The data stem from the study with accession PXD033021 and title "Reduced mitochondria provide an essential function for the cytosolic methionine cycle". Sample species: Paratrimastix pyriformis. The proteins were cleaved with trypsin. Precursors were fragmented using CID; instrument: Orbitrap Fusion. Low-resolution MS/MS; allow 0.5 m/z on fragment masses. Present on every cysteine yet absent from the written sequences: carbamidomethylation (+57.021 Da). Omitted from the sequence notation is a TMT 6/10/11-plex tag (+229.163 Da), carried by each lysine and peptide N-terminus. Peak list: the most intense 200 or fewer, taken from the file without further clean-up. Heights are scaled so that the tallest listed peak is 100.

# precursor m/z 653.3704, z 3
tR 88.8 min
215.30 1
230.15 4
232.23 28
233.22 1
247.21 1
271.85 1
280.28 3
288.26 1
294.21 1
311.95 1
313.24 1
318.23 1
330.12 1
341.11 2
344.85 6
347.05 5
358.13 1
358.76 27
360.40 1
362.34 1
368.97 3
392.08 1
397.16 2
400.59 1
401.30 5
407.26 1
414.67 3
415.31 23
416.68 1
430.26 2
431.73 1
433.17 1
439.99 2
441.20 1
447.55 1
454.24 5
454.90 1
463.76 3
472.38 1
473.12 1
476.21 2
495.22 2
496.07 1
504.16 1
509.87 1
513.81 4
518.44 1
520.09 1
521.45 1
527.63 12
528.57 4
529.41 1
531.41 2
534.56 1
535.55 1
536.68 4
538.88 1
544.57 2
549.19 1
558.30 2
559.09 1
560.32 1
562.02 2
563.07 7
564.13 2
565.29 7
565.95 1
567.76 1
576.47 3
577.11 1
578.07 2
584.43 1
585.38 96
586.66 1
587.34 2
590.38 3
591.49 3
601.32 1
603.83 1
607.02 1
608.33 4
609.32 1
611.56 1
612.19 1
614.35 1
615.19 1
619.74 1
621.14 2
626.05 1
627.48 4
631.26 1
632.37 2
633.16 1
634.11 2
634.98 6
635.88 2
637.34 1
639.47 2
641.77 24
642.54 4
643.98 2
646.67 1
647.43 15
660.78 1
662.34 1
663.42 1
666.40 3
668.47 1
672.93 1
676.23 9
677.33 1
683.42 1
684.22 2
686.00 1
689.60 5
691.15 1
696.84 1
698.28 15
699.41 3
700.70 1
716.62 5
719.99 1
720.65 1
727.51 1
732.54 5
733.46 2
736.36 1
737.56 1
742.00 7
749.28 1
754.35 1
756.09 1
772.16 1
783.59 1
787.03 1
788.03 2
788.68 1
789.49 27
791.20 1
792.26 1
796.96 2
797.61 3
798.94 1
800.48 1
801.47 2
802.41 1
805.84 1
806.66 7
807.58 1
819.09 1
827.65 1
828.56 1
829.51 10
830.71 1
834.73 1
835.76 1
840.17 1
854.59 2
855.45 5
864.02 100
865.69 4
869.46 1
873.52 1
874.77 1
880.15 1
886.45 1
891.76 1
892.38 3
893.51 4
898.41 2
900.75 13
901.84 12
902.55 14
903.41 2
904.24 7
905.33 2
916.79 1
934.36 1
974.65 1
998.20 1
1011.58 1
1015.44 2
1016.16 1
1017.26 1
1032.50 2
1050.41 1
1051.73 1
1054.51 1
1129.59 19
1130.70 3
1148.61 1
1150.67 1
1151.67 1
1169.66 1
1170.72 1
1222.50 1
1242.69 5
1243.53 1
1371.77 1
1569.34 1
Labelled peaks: y2 232.23; y3 347.05; y4 476.21; y5 563.07; y6 676.23; y7 789.49; y9 1032.50; y10 1129.59; y10^2+ 565.29; y11 1242.69; b1 587.34; b2 716.62; b2^2+ 358.76; b3 829.51; b3^2+ 415.31; b4^2+ 463.76; b5^2+ 527.63; b6^2+ 585.38; b7^2+ 641.77; b9^2+ 742.00; b10^2+ 806.66; b11^2+ 864.02; b12^2+ 892.38; b8^2+ or b2-18 698.28; p-18^3+ 647.43; y5 isotope 564.13; y6 isotope 677.33; b3 isotope 830.71; y10 isotope 1130.70; y11 isotope 1243.53
Putative peptide: KELPQDLLSEDGR (almost certain, 99%)
Modified residues: only the fixed ones; Theoretical neutral mass: 1957.0886 Da; Share of listed intensity explained: 61%; Bonds covered: 12 of 12; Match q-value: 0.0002